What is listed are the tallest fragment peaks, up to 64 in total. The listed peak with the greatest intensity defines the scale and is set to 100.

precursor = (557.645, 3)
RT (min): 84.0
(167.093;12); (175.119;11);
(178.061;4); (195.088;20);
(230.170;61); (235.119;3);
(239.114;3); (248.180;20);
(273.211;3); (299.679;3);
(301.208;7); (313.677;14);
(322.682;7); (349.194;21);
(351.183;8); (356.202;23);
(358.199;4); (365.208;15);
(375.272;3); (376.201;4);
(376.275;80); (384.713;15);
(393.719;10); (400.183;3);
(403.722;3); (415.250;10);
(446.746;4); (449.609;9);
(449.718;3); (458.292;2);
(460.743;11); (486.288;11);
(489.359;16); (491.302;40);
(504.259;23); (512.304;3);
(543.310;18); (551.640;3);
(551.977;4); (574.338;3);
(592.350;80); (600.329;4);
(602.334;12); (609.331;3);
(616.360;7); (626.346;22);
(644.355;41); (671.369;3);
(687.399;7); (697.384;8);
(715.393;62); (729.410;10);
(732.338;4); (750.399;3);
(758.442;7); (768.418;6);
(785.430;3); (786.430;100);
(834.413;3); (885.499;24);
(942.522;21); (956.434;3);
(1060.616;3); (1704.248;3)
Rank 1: (tmt)-ANAGTAAVGHTDK(tmt) [99%]
Modifications: a TMT 6/10/11-plex tag on the N-terminus and a TMT 6/10/11-plex tag on K13
Elemental formula: C65[13C]8H121N19[15N]2O23
Backbone bonds with an ion: 12 of 12
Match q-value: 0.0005
Specificity: one end was not made by the enzyme
Explained peaks:
376.275: y1
491.302: y2
592.350: y3
729.410: y4
365.208: y4++
393.719: y5++
301.208: b1
415.250: b2
486.288: b3
543.310: b4
644.355: b5
715.393: b6
786.430: b7
885.499: b8
942.522: b9
574.338: y3-H2O
356.202: y4-H2O++
384.713: y5-H2O++
626.346: b5-H2O
697.384: b6-H2O
768.418: b7-H2O
273.211: a1
458.292: a3
616.360: a5
687.399: a6
551.640: p-H2O+++
167.093: internal GH-CO
195.088: internal GH
239.114: internal HT
230.170: whole tag
551.977: p-H2O+++ iso1

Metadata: The sample was sourced from Homo sapiens. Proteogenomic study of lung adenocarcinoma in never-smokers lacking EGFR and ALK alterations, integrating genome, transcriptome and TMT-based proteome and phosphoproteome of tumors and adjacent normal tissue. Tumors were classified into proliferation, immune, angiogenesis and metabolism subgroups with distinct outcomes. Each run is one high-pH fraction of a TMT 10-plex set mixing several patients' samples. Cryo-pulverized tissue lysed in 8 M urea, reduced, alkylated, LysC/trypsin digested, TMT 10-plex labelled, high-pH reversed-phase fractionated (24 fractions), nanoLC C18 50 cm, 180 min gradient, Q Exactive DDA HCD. Conditions of this sample: material: lung tissue; clinical group: never-smoker lung adenocarcinoma without EGFR or ALK alteration; extract: tryptic peptides, high-pH reversed-phase fraction, global proteome; fraction: 10. The proteins had been digested by trypsin. Instrument: Q Exactive, HCD.